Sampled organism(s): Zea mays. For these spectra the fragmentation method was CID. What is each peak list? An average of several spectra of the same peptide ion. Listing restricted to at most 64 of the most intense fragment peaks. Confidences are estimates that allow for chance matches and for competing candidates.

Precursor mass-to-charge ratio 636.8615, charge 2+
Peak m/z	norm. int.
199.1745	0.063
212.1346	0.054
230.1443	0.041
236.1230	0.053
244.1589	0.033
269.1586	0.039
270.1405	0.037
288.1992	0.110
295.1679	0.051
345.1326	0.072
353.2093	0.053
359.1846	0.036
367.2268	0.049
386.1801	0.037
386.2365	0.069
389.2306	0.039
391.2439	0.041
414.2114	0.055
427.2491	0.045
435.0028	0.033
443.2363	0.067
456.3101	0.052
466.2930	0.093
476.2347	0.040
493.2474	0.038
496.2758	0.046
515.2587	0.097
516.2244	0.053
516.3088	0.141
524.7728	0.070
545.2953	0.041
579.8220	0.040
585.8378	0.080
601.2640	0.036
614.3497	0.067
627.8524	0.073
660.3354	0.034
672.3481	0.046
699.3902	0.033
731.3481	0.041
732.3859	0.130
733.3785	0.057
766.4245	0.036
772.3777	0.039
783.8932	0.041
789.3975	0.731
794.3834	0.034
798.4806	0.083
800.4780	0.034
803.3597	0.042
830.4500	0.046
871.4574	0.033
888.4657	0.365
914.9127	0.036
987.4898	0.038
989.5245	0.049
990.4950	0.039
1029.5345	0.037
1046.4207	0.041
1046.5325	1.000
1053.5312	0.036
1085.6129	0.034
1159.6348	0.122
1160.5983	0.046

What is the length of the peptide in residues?
12 amino acid residues.

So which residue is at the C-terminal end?
Residue: arginine (R).

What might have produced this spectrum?
LIGTVGTDVELR
Posterior probability: 99%
Not ruled out: -

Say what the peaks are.
y10 1046.5325
y7 789.3975
y8 888.4657
y4 516.3088
y6 732.3859
y11 1159.6348
y2 288.1992
y10-NH3(2+) 515.2587
b5-H2O 466.2930
prec-H2O(2+) 627.8524
a2 199.1745
y6+i 733.3785
b4-H2O 367.2268
y9 989.5245
y7-NH3 772.3777
int(TVGT) 359.1846
y8-NH3 871.4574